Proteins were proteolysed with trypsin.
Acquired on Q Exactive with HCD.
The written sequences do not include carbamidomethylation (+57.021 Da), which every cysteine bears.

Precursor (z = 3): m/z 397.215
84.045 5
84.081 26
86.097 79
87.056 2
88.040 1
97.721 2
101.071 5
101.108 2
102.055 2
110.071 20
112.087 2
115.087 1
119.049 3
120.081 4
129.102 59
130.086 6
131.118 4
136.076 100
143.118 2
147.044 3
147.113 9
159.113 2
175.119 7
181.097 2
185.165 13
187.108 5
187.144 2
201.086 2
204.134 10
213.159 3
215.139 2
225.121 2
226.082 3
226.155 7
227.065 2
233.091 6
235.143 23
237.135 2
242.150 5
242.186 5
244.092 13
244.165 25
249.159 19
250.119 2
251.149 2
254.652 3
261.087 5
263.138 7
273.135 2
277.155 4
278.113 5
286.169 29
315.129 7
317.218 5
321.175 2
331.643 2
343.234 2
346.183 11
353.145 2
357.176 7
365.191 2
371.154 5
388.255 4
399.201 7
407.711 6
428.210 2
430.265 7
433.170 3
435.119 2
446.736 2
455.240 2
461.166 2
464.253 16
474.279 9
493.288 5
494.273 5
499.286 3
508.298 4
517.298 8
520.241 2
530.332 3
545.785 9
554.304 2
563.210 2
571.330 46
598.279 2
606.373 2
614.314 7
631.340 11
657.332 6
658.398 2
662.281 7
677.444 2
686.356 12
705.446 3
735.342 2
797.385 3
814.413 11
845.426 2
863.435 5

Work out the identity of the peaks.
175.119 [y(1) +R] | 346.183 [y(3) +GN] | 474.279 [y(4) +K] | 571.330 [y(5) +P] | 286.169 [y(5)(2+)] | 686.356 [y(6) +D] | 814.413 [y(7) +Q] | 407.711 [y(7)(2+)] | 464.253 [y(8)(2+) +I] | 545.785 [y(9)(2+) +Y] | 263.138 [b(2) +VY] | 554.304 [y(5)-NH3] | 797.385 [y(7)-NH3] | 399.201 [y(7)-NH3(2+)] | 235.143 [a(2)] | 226.155 [int PK] | 242.150 [int IQ] | 244.092 [int QD] | 249.159 [int YI-CO] | 277.155 [int YI] | 357.176 [int IQD] | 520.241 [int YIQD] | 84.045 [immonium Q-NH3] | 84.081 [immonium K-NH3] | 86.097 [immonium L/I] | 87.056 [immonium N] | 88.040 [immonium D] | 101.071 [immonium Q] | 101.108 [immonium K] | 112.087 [immonium R-NH3] | 136.076 [immonium Y]

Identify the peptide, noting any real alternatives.
VYIQDPKGNR
Estimated confidence: almost certain, 99%
Next best: none close

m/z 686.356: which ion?
m/z 686.356 is assigned as y(6), that is, the last 6 residues (DPKGNR), charge 1+.